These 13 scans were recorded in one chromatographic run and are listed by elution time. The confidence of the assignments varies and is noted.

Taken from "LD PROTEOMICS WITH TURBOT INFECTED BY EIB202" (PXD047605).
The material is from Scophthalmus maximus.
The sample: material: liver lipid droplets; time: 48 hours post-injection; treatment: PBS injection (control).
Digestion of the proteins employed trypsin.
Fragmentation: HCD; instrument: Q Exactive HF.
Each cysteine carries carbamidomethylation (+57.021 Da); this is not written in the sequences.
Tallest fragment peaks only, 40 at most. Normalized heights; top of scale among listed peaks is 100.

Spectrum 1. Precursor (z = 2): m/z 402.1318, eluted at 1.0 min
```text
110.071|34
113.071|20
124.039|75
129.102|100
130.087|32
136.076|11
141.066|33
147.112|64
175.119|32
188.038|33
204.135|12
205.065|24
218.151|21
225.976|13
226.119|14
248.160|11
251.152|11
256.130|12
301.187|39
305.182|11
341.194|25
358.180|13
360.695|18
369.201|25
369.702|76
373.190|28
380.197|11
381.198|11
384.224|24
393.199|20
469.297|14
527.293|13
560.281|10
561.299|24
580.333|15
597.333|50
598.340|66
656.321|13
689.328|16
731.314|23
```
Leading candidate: not identified

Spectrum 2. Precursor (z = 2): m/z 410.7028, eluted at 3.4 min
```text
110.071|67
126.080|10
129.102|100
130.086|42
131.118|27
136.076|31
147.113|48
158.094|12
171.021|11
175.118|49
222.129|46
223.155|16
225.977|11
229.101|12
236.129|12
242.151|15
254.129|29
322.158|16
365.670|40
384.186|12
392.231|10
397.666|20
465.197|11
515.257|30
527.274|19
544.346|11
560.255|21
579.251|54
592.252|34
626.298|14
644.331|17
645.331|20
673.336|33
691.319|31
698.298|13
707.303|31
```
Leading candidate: unassigned

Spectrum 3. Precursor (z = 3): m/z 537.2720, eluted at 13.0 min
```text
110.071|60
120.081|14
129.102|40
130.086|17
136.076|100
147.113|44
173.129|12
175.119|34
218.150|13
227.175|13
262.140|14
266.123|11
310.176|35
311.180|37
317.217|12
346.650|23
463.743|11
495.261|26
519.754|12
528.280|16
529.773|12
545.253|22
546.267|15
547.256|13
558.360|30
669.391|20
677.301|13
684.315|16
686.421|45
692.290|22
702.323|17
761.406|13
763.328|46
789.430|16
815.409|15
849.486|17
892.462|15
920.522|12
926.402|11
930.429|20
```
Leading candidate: not identified

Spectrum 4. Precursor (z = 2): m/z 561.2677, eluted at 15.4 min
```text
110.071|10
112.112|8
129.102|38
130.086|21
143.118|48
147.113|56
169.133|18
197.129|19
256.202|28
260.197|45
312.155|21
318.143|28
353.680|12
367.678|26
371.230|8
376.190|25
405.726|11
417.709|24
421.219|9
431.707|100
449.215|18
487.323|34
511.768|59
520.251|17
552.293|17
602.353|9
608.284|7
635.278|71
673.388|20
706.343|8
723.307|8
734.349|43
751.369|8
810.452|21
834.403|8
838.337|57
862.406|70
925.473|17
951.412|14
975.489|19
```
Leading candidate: unassigned

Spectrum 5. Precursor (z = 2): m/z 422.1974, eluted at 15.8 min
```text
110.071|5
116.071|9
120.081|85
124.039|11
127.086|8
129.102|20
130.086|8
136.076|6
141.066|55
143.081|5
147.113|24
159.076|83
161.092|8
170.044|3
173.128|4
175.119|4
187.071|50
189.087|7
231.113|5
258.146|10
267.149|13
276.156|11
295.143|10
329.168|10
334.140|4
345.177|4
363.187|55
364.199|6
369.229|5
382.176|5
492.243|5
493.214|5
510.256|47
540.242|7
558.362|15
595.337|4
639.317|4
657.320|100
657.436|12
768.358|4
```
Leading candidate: GEFFSEK [probable, 85%]
Annotated peaks: [(120.08, "imm F"), (129.10, "y1-H2O"), (130.09, "y1-NH3"), (147.11, "y1"), (159.08, "a2"), (187.07, "b2"), (258.15, "y2-H2O"), (267.15, "int FF-CO"), (276.16, "y2"), (295.14, "int FF"), (329.17, "y5 2+"), (334.14, "b3"), (345.18, "y3-H2O"), (363.19, "y3"), (382.18, "int FFS"), (492.24, "y4-H2O"), (510.26, "y4"), (639.32, "y5-H2O"), (657.32, "y5"), (768.36, "y6-H2O")]

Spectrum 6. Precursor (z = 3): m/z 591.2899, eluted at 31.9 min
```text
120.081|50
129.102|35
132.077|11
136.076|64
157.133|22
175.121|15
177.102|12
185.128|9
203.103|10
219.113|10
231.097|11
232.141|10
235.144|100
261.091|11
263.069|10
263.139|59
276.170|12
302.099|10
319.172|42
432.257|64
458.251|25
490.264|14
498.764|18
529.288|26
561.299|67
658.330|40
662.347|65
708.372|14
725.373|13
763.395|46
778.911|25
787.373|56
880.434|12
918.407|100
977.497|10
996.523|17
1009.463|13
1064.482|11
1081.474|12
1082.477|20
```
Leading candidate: no peptide assigned
Some peaks fit a peptide that may have been co-isolated: VYMEEAPWR (2+, m/z 590.78): y1 175.12, b2 263.14, y3 458.25, y4 529.29, y5 658.33, y6 787.37, y7 918.41, y8 1081.47

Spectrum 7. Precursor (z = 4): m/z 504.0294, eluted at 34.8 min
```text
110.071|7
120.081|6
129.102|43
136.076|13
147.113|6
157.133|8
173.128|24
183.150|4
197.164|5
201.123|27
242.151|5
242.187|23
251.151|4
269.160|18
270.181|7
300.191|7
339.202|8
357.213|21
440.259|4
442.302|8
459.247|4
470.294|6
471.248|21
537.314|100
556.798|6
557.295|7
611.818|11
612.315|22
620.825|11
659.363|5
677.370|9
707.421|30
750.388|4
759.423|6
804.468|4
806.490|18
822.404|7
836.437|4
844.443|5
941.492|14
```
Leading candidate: unidentified

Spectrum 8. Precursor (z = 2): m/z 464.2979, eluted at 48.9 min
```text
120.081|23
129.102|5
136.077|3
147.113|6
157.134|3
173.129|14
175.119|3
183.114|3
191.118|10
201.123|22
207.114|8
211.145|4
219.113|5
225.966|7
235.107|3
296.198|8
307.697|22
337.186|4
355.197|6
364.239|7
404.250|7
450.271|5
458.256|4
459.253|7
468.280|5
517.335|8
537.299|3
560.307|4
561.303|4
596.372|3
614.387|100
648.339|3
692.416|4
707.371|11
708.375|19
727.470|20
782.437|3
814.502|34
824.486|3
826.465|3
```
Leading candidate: LSLPLGSIK [probable, 95%]
Annotated peaks: [(129.10, "y1-H2O"), (147.11, "y1"), (173.13, "a2"), (183.11, "b2-H2O"), (201.12, "b2"), (211.15, "int LP"), (296.20, "b3-H2O"), (307.70, "y6 2+"), (355.20, "int PLGS"), (364.24, "y7 2+"), (404.25, "y4"), (468.28, "int PLGSI"), (517.34, "y5"), (596.37, "y6-H2O"), (614.39, "y6"), (727.47, "y7"), (814.50, "y8")]

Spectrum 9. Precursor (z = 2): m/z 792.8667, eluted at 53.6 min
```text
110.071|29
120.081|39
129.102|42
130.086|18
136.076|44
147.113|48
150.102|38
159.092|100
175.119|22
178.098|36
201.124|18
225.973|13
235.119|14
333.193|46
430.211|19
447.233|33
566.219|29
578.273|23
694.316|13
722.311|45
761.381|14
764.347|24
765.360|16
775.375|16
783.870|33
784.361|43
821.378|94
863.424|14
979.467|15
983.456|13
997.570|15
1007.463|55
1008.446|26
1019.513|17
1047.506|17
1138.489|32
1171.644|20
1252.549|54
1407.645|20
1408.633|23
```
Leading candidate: VATSSFGGGGGGAMAETK [possible, 40%]
Annotated peaks: [(120.08, "imm F"), (129.10, "y1-H2O"), (130.09, "y1-NH3"), (147.11, "y1"), (764.35, "b9"), (783.87, "p-H2O 2+"), (784.36, "p-NH3 2+"), (821.38, "b10")]

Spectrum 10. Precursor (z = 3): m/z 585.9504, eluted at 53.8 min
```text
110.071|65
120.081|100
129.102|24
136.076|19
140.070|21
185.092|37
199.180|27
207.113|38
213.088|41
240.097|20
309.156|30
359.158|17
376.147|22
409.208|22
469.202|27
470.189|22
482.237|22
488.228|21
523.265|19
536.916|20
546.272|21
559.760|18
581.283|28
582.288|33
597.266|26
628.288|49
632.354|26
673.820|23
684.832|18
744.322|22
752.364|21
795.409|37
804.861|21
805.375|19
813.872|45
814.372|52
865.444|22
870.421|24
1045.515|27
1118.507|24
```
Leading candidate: ALSEHVDLFFDYSGR [probable, 85%]
Annotated peaks: [(110.07, "imm H"), (120.08, "imm F"), (136.08, "imm Y"), (482.24, "y4"), (597.27, "y5"), (752.36, "b7"), (865.44, "b8")]

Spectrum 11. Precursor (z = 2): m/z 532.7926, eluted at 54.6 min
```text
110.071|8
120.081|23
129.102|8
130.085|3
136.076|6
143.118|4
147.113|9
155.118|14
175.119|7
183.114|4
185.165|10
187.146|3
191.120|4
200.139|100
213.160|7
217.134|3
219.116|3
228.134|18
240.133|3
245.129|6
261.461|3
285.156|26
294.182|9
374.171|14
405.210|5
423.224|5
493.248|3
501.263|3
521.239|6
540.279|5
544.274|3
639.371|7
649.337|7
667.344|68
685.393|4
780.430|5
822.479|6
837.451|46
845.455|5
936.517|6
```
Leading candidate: QVGSGAAISFK [possible, 60%]
Annotated peaks: [(120.08, "imm F"), (129.10, "y1-H2O"), (130.09, "y1-NH3"), (147.11, "y1"), (200.14, "a2"), (228.13, "b2"), (285.16, "b3"), (294.18, "y2"), (667.34, "b8-NH3"), (780.43, "y8"), (837.45, "y9"), (936.52, "y10")]

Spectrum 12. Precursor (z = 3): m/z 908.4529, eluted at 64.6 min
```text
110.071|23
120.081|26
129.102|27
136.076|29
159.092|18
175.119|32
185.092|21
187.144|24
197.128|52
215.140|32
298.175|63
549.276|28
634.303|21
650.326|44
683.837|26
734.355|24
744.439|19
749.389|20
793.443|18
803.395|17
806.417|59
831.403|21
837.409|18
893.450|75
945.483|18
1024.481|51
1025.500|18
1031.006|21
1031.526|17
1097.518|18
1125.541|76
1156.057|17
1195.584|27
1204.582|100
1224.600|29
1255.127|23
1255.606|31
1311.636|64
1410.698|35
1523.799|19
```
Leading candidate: not identified

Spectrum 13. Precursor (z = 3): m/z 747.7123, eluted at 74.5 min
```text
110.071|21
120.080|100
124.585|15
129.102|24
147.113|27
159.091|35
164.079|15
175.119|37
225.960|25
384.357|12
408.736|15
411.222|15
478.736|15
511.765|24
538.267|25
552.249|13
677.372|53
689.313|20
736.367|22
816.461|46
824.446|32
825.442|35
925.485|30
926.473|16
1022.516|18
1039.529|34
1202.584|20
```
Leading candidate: KHM[+15.9949]DLLDSFVNTFGFQGLR [probable, 90%]
Annotated peaks: [(110.07, "imm H"), (120.08, "imm F"), (175.12, "y1"), (677.37, "y6"), (824.45, "y7"), (925.49, "y8"), (1022.52, "y9-NH3"), (1039.53, "y9"), (1202.58, "b10")]